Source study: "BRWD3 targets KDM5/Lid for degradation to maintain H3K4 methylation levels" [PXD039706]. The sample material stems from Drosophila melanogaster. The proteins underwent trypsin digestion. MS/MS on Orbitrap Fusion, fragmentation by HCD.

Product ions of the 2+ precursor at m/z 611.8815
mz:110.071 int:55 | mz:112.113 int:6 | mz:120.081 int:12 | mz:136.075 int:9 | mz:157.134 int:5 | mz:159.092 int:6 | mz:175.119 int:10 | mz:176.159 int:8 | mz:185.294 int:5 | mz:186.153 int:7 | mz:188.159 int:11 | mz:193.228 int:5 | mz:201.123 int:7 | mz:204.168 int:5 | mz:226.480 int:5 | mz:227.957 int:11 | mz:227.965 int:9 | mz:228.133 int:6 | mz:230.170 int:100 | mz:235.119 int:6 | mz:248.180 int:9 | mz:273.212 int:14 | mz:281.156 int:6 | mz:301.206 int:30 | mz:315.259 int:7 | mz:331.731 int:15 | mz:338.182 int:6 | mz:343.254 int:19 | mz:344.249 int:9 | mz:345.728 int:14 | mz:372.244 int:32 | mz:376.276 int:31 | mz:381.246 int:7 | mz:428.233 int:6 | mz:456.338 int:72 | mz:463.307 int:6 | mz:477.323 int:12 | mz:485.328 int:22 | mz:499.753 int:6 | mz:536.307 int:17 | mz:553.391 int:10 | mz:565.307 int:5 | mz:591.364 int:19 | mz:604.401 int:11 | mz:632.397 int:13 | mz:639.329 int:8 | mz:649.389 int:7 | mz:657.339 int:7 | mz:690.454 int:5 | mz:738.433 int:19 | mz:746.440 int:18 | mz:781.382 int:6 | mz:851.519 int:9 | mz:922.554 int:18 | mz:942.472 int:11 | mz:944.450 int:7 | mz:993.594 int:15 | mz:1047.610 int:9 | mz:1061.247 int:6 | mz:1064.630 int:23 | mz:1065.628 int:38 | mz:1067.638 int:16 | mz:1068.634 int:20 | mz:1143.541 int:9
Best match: [TMT6plex]-AALFNTK[TMT6plex]
Certainty: firm
Lower-ranked matches: n/a
Mods: a TMT 6/10/11-plex tag on the N-terminus and a TMT 6/10/11-plex tag on K7 | Theoretical neutral mass: 1221.7487 Da | Observed mass: 1221.748 Da | Stretches of unproven order: none
Interpreted peaks:
m/z 376.276: y1
m/z 477.323: y2
m/z 591.364: y3
m/z 738.433: y4
m/z 851.519: y5
m/z 922.554: y6
m/z 301.206: b1
m/z 372.244: b2
m/z 485.328: b3
m/z 632.397: b4
m/z 746.440: b5
m/z 273.212: a1
m/z 344.249: a2
m/z 604.401: a4
m/z 120.081: imm. F
m/z 230.170: whole tag